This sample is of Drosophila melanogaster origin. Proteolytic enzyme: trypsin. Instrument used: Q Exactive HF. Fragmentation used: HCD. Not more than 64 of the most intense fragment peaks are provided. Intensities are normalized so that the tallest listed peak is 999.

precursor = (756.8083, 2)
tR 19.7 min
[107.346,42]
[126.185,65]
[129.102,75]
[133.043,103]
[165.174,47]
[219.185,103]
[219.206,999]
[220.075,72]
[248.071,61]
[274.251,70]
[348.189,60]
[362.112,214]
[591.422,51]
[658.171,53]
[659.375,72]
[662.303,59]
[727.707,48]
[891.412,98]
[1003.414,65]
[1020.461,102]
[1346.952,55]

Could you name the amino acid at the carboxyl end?
Lysine [K].

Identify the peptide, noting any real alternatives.
C[Carbamidomethyl]SNMETQQADSNK
Posterior probability: 0.99
Also possible: none in contention

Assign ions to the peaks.
b3 at 362.11; a1 at 133.04; y9 at 1020.46; y8 at 891.41; y1-H2O at 129.10; a2 at 220.08; y9-NH3 at 1003.41; b2 at 248.07; y3 at 348.19; y6 at 662.30

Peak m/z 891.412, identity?
m/z 891.412 is y8: the last 8 residues (TQQADSNK), charge 1+.

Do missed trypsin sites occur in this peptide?
Missed sites: 0.

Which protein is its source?
Kinesin heavy chain (Khc, P17210), residues 632 to 644.

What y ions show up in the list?
y3, y6, y8 and y9.